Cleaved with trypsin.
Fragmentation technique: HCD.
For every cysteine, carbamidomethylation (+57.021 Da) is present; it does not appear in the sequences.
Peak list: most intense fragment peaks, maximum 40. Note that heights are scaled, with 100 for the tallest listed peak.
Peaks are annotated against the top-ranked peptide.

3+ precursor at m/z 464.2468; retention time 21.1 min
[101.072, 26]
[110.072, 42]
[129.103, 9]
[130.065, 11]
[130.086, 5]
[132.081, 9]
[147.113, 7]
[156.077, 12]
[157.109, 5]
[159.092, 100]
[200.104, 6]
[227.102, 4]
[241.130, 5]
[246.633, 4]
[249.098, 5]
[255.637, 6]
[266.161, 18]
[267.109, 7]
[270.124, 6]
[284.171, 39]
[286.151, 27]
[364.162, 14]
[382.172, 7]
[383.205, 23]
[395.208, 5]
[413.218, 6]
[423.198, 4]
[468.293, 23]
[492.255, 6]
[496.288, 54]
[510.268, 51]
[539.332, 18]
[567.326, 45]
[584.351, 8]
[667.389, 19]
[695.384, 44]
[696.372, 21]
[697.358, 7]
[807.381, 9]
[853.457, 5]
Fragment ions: 147.113 = y_1 +K, 284.171 = y_2 +H, 413.218 = y_3 +E, 510.268 = y_4 +P, 255.637 = y_4 2+, 286.151 = b_2 +RE, 383.205 = b_3 +P, 496.288 = b_4 +L, 567.326 = b_5 +A, 695.384 = b_6 +Q, 129.103 = y_1-H2O, 130.086 = y_1-NH3, 266.161 = y_2-H2O, 395.208 = y_3-H2O, 492.255 = y_4-H2O, 246.633 = y_4-H2O 2+, 807.381 = y_6-NH3, 468.293 = a_4, 539.332 = a_5, 667.389 = a_6, 200.104 = int. AQ, 227.102 = int. EP, 249.098 = int. EH-H2O, 267.109 = int. EH, 364.162 = int. PEH, 101.072 = immonium Q, 110.072 = immonium H, 159.092 = immonium W
Ranked matches:
#1 REPLAQWPEHK (0.99)
Modified residues: none
Formula: C63H95N19O17
Intensity explained: 86%
Bond coverage: 9 of 10
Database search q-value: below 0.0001
Neutral mass: 1389.719 Da